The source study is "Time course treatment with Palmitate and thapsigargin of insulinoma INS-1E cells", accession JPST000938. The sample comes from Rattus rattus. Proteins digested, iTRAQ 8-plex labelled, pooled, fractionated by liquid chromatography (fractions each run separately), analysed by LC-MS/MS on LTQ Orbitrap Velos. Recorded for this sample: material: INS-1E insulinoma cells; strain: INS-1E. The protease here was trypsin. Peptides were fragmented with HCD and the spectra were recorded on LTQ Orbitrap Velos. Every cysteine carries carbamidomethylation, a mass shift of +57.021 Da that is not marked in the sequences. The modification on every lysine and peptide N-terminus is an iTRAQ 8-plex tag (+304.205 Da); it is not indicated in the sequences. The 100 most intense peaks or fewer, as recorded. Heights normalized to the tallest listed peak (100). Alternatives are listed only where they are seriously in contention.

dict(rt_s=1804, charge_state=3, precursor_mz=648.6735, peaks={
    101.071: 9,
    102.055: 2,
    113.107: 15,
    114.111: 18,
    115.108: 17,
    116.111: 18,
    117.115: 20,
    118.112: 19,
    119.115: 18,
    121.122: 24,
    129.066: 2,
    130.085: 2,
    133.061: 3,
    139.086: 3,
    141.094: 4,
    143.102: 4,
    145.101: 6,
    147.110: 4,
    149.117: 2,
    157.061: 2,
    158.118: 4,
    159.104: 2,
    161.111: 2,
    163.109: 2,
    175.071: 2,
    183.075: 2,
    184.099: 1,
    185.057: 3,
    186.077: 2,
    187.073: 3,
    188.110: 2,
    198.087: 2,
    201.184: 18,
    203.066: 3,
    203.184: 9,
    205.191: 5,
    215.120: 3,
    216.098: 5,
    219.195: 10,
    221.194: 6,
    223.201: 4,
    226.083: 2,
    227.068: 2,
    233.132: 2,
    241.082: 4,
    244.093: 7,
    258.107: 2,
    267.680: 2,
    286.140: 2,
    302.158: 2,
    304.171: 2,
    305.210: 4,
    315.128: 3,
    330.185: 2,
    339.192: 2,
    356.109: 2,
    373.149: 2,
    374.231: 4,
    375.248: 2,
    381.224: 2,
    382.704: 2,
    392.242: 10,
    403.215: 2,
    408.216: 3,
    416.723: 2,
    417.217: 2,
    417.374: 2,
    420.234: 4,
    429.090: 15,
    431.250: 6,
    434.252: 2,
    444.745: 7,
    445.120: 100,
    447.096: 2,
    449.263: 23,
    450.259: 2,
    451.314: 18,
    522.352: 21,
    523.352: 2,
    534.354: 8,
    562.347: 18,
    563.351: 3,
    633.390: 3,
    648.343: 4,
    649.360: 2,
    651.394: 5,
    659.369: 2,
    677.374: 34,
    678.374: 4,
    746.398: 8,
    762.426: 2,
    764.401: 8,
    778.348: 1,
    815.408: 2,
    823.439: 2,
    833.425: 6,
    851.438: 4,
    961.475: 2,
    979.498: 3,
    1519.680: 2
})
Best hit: SGIDSSQADQEAK (prob. 99%)
PTMs: only the fixed ones | Calculated monoisotopic mass: 1943.0057 Da | Matched intensity: 53% | Bonds covered: 10 of 12 | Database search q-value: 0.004 | From protein: Ubiquitin-conjugating enzyme E2, J1 (Ube2j1, A0A8I6A9S4) | Observed mass: 1942.999 Da
Labelled peaks: 101.07 immonium Q, 102.06 immonium E, 113.11 tag reporter, 114.11 tag reporter, 115.11 tag reporter, 116.11 tag reporter, 117.12 tag reporter, 118.11 tag reporter, 119.12 tag reporter, 121.12 tag reporter, 286.14 int GID, 305.21 cleaved tag, 315.13 int QAD, 381.22 y4-H2O++, 392.24 b1, 431.25 b2-H2O, 449.26 b2, 450.26 b2 isotope, 451.31 y1, 522.35 y2, 523.35 y2 isotope, 534.35 a3, 562.35 b3, 563.35 b3 isotope, 633.39 y3-H2O, 651.39 y3, 659.37 b4-H2O, 677.37 b4, 678.37 b4 isotope, 746.40 b5-H2O, 762.43 y4-NH3, 764.40 b5, 823.44 a6, 833.43 b6-H2O, 851.44 b6, 961.48 b7-H2O, 979.50 b7